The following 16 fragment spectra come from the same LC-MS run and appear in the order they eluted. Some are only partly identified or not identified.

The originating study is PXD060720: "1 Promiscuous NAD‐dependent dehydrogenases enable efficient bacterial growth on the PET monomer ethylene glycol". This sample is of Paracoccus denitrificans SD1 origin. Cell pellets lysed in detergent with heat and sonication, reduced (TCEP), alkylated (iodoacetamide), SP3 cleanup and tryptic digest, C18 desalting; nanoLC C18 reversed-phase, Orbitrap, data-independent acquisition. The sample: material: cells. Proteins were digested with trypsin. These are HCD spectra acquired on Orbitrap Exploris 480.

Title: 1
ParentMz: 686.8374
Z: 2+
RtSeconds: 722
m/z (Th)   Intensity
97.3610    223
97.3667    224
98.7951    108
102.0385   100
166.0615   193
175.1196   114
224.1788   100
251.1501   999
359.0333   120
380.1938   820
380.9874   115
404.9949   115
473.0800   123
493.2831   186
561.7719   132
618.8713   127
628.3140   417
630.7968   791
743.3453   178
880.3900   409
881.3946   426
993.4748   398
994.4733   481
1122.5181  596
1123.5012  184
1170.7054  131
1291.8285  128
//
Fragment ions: y1 +R = 175.1196; y6 = 628.3140; y7 +D = 743.3453; y8 +H = 880.3900; y9 +L = 993.4748; y10 +E = 1122.5181; y10^2 = 561.7719; b2 +LH = 251.1501; b3 +E = 380.1938; b4 +L = 493.2831; y8+i = 881.3946; y9+i = 994.4733
Best candidate: LHELHDNPGANR
Chance of being right: 0.99
Chemical formula: C57H89N21O19; Precursor error: -3.0 ppm; Intensity explained: 65%; Backbone bonds with an ion: 6 of 11; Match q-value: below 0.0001

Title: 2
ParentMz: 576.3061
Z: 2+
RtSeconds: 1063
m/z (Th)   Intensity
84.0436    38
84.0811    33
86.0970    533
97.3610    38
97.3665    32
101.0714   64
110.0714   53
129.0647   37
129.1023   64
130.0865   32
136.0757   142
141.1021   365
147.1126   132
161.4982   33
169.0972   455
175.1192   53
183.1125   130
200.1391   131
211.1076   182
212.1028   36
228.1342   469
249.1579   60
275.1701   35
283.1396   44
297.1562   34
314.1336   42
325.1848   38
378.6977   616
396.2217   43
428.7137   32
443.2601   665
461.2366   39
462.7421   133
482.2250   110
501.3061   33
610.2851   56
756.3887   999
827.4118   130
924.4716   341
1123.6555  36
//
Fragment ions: y1 +K = 147.1126; y2 +Q = 275.1701; y4 +PA = 443.2601; y7 +PTD = 756.3887; y7^2 = 378.6977; y8 +A = 827.4118; y9 +P = 924.4716; y9^2 = 462.7421; b2 +LN = 228.1342; b3 +P = 325.1848; b4 +A = 396.2217; y1-H2O = 129.1023; y1-NH3 = 130.0865; b2-NH3 = 211.1076; a2 = 200.1391; internal PA-CO = 141.1021; internal PA = 169.0972; internal NP = 212.1028; internal NPA = 283.1396; internal PAQ = 297.1562; internal PTD = 314.1336; internal PAPTD = 482.2250; internal PTDPAQ = 610.2851; immonium Q-NH3 = 84.0436; immonium K-NH3 = 84.0811; immonium L/I = 86.0970; immonium Q = 101.0714
Best candidate: LNPAPTDPAQK
Chance of being right: 0.99
Chemical formula: C50H82N14O17; Precursor error: -0.5 ppm; Intensity explained: 89%; Backbone bonds with an ion: 6 of 10; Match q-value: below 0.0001

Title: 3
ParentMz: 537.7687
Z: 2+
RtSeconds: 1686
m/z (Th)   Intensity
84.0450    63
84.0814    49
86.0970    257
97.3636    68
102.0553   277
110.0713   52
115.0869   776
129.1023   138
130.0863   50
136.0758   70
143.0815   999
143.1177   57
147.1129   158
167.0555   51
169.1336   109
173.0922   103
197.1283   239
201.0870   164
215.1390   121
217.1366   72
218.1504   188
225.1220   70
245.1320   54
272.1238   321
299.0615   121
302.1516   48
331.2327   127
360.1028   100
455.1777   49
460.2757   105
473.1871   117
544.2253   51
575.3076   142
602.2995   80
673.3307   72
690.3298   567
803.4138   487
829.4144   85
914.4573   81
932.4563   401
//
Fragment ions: y1 +K = 147.1129; y2 +A = 218.1504; y3 +L = 331.2327; y4 +E = 460.2757; y5 +D = 575.3076; y6 +D = 690.3298; y7 +I = 803.4138; y8 +E = 932.4563; b2 +AA = 143.0815; b3 +E = 272.1238; y1-H2O = 129.1023; y1-NH3 = 130.0863; a2 = 115.0869; internal AE-CO = 173.0922; internal AE = 201.0870; internal DDE = 360.1028; internal EIDD = 473.1871; immonium E-H2O = 84.0450; immonium K-NH3 = 84.0814; immonium L/I = 86.0970; immonium E = 102.0553
Best candidate: AAEIDDELAK
Chance of being right: 0.99
Chemical formula: C45H75N11O19; Precursor error: -1.1 ppm; Intensity explained: 78%; Backbone bonds with an ion: 8 of 9; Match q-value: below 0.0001

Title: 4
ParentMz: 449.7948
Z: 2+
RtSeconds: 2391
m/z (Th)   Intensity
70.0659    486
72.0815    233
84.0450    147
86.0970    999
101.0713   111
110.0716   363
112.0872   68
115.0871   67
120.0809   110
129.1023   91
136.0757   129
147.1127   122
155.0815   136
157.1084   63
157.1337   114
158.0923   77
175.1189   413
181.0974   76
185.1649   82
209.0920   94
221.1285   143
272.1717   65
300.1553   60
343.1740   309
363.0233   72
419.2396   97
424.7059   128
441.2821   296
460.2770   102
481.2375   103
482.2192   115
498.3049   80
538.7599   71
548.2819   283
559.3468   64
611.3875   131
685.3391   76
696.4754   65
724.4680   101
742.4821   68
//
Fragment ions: y1 +R = 175.1189; y6 = 742.4821; b4 = 498.3049; b5 +L = 611.3875; b6 +I = 724.4680; y1-H2O = 157.1084; y1-NH3 = 158.0923; a6 = 696.4754; precursor-NH3^2 = 441.2821; immonium V = 72.0815; immonium E-H2O = 84.0450; immonium L/I = 86.0970; immonium R-NH3 = 112.0872
Best candidate: RVLELIR
Chance of being right: 0.35
Other possibilities: RVIEIIR - 0.35; RVLEILR - 0.15; RVIELLR - 0.10
The I/L forms fit the peaks equally well.

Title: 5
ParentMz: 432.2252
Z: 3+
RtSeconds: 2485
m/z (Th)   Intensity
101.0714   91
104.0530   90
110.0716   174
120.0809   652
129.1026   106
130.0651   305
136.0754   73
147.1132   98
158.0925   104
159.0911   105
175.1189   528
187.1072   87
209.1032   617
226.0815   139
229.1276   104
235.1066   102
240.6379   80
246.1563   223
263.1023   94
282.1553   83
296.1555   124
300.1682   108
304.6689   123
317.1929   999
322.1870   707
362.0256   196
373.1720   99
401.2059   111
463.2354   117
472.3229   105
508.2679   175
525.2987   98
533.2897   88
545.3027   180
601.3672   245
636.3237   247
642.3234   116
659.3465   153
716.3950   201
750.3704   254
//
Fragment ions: y1 +R = 175.1189; y2 +A = 246.1563; y3 +A = 317.1929; y5 +LD = 545.3027; y6 +N = 659.3465; b2 +AH = 209.1032; b3 +I = 322.1870; b4 +W = 508.2679; b5 +Q = 636.3237; b6 +N = 750.3704; y1-NH3 = 158.0925; y2-NH3 = 229.1276; y3-NH3 = 300.1682; y6-NH3 = 642.3234; immonium Q = 101.0714; immonium H = 110.0716; immonium W = 159.0911
Best candidate: AHIWQNLDAAR
Chance of being right: 0.99
Chemical formula: C57H87N19O16; Precursor error: -3.1 ppm; Intensity explained: 59%; Backbone bonds with an ion: 8 of 10; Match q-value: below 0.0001

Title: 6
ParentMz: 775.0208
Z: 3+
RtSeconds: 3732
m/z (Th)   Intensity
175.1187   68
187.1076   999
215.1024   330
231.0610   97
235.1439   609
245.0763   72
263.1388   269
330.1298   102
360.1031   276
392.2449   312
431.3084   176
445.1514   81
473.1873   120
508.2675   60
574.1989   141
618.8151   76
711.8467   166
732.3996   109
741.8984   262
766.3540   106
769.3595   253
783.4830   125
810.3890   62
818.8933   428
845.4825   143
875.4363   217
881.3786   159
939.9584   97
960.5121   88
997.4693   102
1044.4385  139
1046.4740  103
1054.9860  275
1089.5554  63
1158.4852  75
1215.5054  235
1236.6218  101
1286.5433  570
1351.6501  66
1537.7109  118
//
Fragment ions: y3 +KRK = 431.3084; y6 +GED = 732.3996; y7 +L = 845.4825; y8 +D = 960.5121; y9 +E = 1089.5554; y10 +F = 1236.6218; y10^2 = 618.8151; y11 +D = 1351.6501; y12^2 +A = 711.8467; y13 +D = 1537.7109; y13^2 = 769.3595; y14^2 +V = 818.8933; y15^2 +I = 875.4363; y16^2 +E = 939.9584; y17^2 +D = 997.4693; y18^2 +D = 1054.9860; b2 +DV = 215.1024; b3 +D = 330.1298; b4 +D = 445.1514; b5 +E = 574.1989; y18-NH3^2 = 1046.4740; a2 = 187.1076; internal DD = 231.0610; internal DE = 245.0763; internal DDE = 360.1031; internal DDEI = 473.1873
Best candidate: DVDDEIVDADFEDLGEDKRK
Chance of being right: 0.99
Chemical formula: C97H151N25O41; Precursor error: -4.0 ppm; Intensity explained: 61%; Backbone bonds with an ion: 14 of 19; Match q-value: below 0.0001
Further peaks fit a co-eluting peptide: YVAGNYDEEWFR, charge 2, m/z 774.84; its peaks: y1 = 175.1187; b2 = 263.1388; y3 = 508.2675; y5 = 766.3540; y6 = 881.3786; y7 = 1044.4385; y8 = 1158.4852; y9 = 1215.5054; y10 = 1286.5433

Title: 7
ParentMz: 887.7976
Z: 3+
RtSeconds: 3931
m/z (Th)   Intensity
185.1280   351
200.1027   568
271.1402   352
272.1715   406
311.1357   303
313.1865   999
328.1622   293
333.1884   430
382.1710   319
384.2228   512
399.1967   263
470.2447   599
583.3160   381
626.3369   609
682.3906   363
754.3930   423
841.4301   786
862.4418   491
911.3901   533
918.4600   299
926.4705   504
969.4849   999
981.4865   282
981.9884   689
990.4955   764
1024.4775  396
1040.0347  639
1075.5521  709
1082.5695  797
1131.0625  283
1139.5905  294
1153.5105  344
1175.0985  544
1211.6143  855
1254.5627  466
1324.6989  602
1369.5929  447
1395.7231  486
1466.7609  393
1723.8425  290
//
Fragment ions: y3 +SAR = 333.1884; y4 +H = 470.2447; y6 +GV = 626.3369; y7 +Q = 754.3930; y8 +S = 841.4301; y9 +Q = 969.4849; y10 +I = 1082.5695; y11 +E = 1211.6143; y12 +L = 1324.6989; y13 +A = 1395.7231; y14 +A = 1466.7609; y17^2 +GAE = 862.4418; y18^2 +Q = 926.4705; y19^2 +Q = 990.4955; y20^2 +V = 1040.0347; y21^2 +A = 1075.5521; y22^2 +Q = 1139.5905; y23^2 +A = 1175.0985; b2 +LA = 185.1280; b3 +Q = 313.1865; b4 +A = 384.2228; b6 +QA = 583.3160; b7 +V = 682.3906; y19-H2O^2 = 981.4865; y19-NH3^2 = 981.9884; y22-NH3^2 = 1131.0625; internal AQ = 200.1027; internal AQA = 271.1402; internal QAQ = 328.1622; internal AQAQ = 399.1967
Best candidate: LAQAQAVQQGAEAALEIQSQGVHSAR
Chance of being right: 0.99
Chemical formula: C111H185N37O39; Precursor error: +3.0 ppm; Intensity explained: 81%; Backbone bonds with an ion: 19 of 25; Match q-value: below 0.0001

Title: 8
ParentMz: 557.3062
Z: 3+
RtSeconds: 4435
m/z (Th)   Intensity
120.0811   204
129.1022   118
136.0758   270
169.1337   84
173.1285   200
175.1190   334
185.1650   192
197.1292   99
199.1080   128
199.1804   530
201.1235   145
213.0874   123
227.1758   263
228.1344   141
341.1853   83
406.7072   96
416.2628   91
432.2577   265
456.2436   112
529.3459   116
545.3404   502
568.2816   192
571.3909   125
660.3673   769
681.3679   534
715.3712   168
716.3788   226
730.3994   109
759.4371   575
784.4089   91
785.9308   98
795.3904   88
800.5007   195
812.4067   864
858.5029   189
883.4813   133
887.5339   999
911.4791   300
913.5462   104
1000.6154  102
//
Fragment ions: y1 +R = 175.1190; y4 +SIG = 432.2577; y5 +L = 545.3404; y6 +D = 660.3673; y7 +V = 759.4371; y8 +V = 858.5029; b5 = 568.2816; b6 +L = 681.3679; b6^2 = 341.1853; b7 +M = 812.4067; b7^2 = 406.7072; b8 +V = 911.4791; b8^2 = 456.2436; b7-NH3 = 795.3904; a7 = 784.4089; a8 = 883.4813; internal LS-CO = 173.1285; internal LS = 201.1235; internal PD = 213.0874
Best candidate: QARPDLMVVDLSIGR
Chance of being right: 0.99
Chemical formula: C71H124N22O22S; Precursor error: -0.8 ppm; Intensity explained: 56%; Backbone bonds with an ion: 8 of 14; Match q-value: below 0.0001

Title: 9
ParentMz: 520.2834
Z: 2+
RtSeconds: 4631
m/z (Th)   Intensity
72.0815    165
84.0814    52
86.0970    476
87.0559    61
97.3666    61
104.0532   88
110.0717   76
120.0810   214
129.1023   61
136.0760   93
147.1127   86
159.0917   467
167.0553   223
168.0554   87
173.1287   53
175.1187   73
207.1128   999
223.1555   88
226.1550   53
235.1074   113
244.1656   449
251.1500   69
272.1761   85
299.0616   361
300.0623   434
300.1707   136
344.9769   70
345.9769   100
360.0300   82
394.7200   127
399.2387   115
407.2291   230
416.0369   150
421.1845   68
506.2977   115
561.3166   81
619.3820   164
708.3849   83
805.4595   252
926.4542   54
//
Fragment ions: y1 +K = 147.1127; y2 +P = 244.1656; y3 +Y = 407.2291; y4 +V = 506.2977; y5 +L = 619.3820; y6 +W = 805.4595; b2 +SF = 235.1074; b3 +W = 421.1845; y1-H2O = 129.1023; y2-H2O = 226.1550; y6-NH3^2 = 394.7200; a2 = 207.1128; internal WL-CO = 272.1761; internal WL = 300.1707; internal WLV = 399.2387; immonium V = 72.0815; immonium K-NH3 = 84.0814; immonium L/I = 86.0970; immonium F = 120.0810; immonium Y = 136.0760; immonium W = 159.0917
Best candidate: SFWLVYPK
Chance of being right: 0.99
Chemical formula: C54H74N10O11; Precursor error: -1.5 ppm; Intensity explained: 66%; Backbone bonds with an ion: 6 of 7; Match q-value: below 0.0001

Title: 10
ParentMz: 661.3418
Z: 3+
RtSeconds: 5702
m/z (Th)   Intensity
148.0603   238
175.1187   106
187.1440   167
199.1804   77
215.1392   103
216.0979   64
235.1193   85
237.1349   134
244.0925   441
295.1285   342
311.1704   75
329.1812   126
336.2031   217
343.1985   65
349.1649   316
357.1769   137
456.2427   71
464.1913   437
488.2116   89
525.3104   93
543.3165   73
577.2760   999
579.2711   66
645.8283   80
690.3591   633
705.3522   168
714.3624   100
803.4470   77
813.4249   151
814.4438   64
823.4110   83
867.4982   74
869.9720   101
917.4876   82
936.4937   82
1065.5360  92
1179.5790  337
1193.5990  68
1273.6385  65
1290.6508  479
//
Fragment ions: y1 +R = 175.1187; y3 +CA = 349.1649; y4 +D = 464.1913; y5 +I = 577.2760; y6 +L = 690.3591; y7 +L = 803.4470; y8 +N = 917.4876; y10 +FE = 1193.5990; y11 +P = 1290.6508; y11^2 = 645.8283; y12^2 +H = 714.3624; y14^2 +VV = 813.4249; y15^2 +I = 869.9720; b3 +GGE = 244.0925; b4 +I = 357.1769; b5 +V = 456.2427; b9 = 936.4937; b10 +E = 1065.5360; b11 +N = 1179.5790; y12-H2O^2 = 705.3522; a3 = 216.0979; a4 = 329.1812; internal HP = 235.1193; internal VH = 237.1349; internal VVH = 336.2031; internal PFEN = 488.2116
Best candidate: GGEIVVHPFENLLIDCAR
Chance of being right: 0.90

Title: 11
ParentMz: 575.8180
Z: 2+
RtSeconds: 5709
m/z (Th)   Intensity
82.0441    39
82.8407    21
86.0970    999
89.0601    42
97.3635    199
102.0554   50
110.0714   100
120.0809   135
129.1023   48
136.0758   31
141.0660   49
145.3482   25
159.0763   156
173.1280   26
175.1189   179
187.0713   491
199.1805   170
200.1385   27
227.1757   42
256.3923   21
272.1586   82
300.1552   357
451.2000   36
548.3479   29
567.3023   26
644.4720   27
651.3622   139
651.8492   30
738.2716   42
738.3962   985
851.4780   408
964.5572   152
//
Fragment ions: y1 +R = 175.1189; y4 +FLL = 548.3479; y5 +C = 651.3622; y6 +S = 738.3962; y7 +I = 851.4780; y8 +L = 964.5572; b2 +GE = 187.0713; b3 +L = 300.1552; a2 = 159.0763; a3 = 272.1586; precursor-NH3^2 = 567.3023; internal LI-CO = 199.1805; internal LI = 227.1757; internal ISCF = 451.2000; immonium L/I = 86.0970; immonium E = 102.0554; immonium F = 120.0809
Best candidate: GELISCFLLR
Chance of being right: 0.90

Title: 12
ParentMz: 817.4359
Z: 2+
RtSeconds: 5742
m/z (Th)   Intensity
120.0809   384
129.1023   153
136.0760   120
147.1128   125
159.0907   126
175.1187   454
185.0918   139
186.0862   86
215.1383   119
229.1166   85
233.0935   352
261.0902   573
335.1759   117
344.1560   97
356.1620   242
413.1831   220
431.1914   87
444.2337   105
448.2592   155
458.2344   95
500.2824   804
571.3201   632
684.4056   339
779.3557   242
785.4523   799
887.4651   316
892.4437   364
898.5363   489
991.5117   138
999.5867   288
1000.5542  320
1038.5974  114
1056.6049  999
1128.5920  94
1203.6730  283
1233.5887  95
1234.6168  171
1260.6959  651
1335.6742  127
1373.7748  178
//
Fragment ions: y1 +R = 175.1187; y4 +PID = 500.2824; y5 +A = 571.3201; y6 +L = 684.4056; y7 +T = 785.4523; y8 +L = 898.5363; y9 +T = 999.5867; y10 +G = 1056.6049; y11 +F = 1203.6730; y12 +G = 1260.6959; y13 +L = 1373.7748; b2 +EM = 261.0902; b4 +LG = 431.1914; y10-H2O = 1038.5974; b3-H2O = 356.1620; b4-H2O = 413.1831; a2 = 233.0935; internal TL = 215.1383; internal ID = 229.1166; immonium F = 120.0809
Best candidate: EMLGFGTLTLAPIDR
Chance of being right: 0.99
Chemical formula: C73H120N18O22S; Precursor error: +1.7 ppm; Intensity explained: 72%; Backbone bonds with an ion: 11 of 14; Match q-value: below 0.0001

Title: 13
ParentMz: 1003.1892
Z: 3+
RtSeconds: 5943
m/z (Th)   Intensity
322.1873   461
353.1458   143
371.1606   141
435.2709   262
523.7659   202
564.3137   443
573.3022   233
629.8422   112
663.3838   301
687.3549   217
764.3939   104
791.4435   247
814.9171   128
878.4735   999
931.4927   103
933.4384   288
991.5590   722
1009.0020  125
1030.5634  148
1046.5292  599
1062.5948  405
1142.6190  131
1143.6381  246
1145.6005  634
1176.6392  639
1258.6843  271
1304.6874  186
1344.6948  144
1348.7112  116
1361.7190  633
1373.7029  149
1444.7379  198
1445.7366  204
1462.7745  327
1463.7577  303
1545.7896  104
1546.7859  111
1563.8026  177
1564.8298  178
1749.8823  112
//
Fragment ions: y2 +FR = 322.1873; y3 +I = 435.2709; y4 +E = 564.3137; y5 +V = 663.3838; y6 +Q = 791.4435; y7 +S = 878.4735; y8 +L = 991.5590; y9 +A = 1062.5948; y10 +N = 1176.6392; y11 +Q = 1304.6874; y12 +G = 1361.7190; y13 +T = 1462.7745; y14 +T = 1563.8026; y16 +DA = 1749.8823; b4 = 371.1606; b9 = 933.4384; b10 +L = 1046.5292; b10^2 = 523.7659; b11 +V = 1145.6005; b11^2 = 573.3022; b12 +L = 1258.6843; b12^2 = 629.8422; b13 +D = 1373.7029; b13^2 = 687.3549; b14 +A = 1444.7379; b15 +T = 1545.7896; b20^2 = 1009.0020; y12-NH3 = 1344.6948; y13-NH3 = 1445.7366; y14-NH3 = 1546.7859; b4-H2O = 353.1458; b15-H2O^2 = 764.3939; b16-H2O^2 = 814.9171
Best candidate: DPSAPHNTLLVLDATTGQNALSQVEIFR
Chance of being right: 0.99
Chemical formula: C131H211N37O44; Precursor error: +1.6 ppm; Intensity explained: 89%; Backbone bonds with an ion: 19 of 27; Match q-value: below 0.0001

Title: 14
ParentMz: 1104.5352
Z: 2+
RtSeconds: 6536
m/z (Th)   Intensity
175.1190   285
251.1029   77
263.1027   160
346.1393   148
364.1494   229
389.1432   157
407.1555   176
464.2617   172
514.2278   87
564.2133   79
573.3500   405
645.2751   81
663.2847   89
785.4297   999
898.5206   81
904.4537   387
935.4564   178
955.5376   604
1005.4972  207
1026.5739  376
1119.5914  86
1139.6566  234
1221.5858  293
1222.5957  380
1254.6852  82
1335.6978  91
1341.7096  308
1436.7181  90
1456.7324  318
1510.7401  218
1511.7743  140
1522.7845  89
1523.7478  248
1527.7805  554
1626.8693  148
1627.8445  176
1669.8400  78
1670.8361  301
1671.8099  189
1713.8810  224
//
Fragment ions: y1 +R = 175.1190; y4 +WLV = 573.3500; y6 +PD = 785.4297; y7 +L = 898.5206; y8 +G = 955.5376; y9 +A = 1026.5739; y10 +L = 1139.6566; y11 +D = 1254.6852; y12 +S = 1341.7096; y13 +D = 1456.7324; y14 +A = 1527.7805; y16 +SV = 1713.8810; b2 +DF = 263.1027; b3 +T = 364.1494; b3-H2O = 346.1393; b5-H2O = 564.2133; b6-H2O = 663.2847
Best candidate: DFTMSVADSDLAGLPDWLVR
Chance of being right: 0.99
Chemical formula: C98H150N24O32S; Precursor error: -0.5 ppm; Intensity explained: 56%; Backbone bonds with an ion: 14 of 19; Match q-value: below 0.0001

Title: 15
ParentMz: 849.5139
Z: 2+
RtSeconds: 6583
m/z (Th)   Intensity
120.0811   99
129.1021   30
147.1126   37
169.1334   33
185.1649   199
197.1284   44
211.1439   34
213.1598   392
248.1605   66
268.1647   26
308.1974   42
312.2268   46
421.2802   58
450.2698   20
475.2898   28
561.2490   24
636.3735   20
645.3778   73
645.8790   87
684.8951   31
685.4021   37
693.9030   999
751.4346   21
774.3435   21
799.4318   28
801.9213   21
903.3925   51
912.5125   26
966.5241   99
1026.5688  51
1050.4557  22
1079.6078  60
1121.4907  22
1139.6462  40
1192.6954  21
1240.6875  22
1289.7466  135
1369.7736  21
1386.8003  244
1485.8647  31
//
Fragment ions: y1 +K = 147.1126; y2 +T = 248.1605; y4 +NL = 475.2898; y6 +YL = 751.4346; y8 +SQ = 966.5241; y9 +I = 1079.6078; y10 +L = 1192.6954; y11 +P = 1289.7466; y11^2 = 645.3778; y12 +P = 1386.8003; y12^2 = 693.9030; y13 +V = 1485.8647; b2 +VI = 213.1598; b3 +V = 312.2268; y1-H2O = 129.1021; y11-H2O^2 = 636.3735; y12-NH3 = 1369.7736; y12-H2O^2 = 684.8951; a2 = 185.1649; internal VP-CO = 169.1334; internal VP = 197.1284; internal PL = 211.1439; internal PPL = 308.1974; internal PPLI = 421.2802; y11^2+i = 645.8790; y12-H2O^2+i = 685.4021
Best candidate: VIVPPLISQYLNLTK
Chance of being right: 0.99
Chemical formula: C81H136N18O21; Precursor error: +0.3 ppm; Intensity explained: 86%; Backbone bonds with an ion: 10 of 14; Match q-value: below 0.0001
Further peaks fit a co-eluting peptide: HALYSSDEFAAASGLEGSPMDDLIAFHIVFGK, charge 4, m/z 849.66; its peaks: y4 = 450.2698; b7 = 774.3435; b9 = 1050.4557; b10 = 1121.4907

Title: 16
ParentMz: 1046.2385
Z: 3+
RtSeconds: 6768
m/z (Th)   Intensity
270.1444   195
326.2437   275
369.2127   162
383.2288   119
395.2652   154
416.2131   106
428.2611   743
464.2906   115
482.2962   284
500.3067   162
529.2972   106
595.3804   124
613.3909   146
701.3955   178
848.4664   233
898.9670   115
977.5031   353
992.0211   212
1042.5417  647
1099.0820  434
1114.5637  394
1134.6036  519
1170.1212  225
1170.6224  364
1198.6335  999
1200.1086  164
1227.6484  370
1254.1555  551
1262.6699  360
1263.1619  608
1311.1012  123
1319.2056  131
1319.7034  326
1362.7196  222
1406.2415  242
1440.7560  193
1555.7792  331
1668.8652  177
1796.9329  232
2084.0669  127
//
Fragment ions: y4 = 428.2611; y7 +SSV = 701.3955; y8 +F = 848.4664; y9 +E = 977.5031; y10 +H = 1114.5637; y11 +L = 1227.6484; y13 +NV = 1440.7560; y14 +D = 1555.7792; y15 +I = 1668.8652; y16 +Q = 1796.9329; y16^2 = 898.9670; y18^2 +SV = 992.0211; y19 +T = 2084.0669; y19^2 = 1042.5417; y20^2 +I = 1099.0820; y21^2 +A = 1134.6036; y22^2 +A = 1170.1212; y23^2 +G = 1198.6335; y24^2 +Q = 1262.6699; y25^2 +L = 1319.2056; y26^2 +S = 1362.7196; y27^2 +S = 1406.2415; b3 +VLL = 326.2437; b5 +SS = 500.3067; b6 +L = 613.3909; y24-NH3^2 = 1254.1555; b4-H2O = 395.2652; b5-H2O = 482.2962; b6-H2O = 595.3804; internal SSLQ = 416.2131; y22^2+i = 1170.6224; y24^2+i = 1263.1619; y25^2+i = 1319.7034
Best candidate: VLLSSLQGAAITSVQIDNVLHEFSSVPGVR
Chance of being right: 0.99
Chemical formula: C139H230N38O44; Precursor error: +0.3 ppm; Intensity explained: 91%; Backbone bonds with an ion: 20 of 29; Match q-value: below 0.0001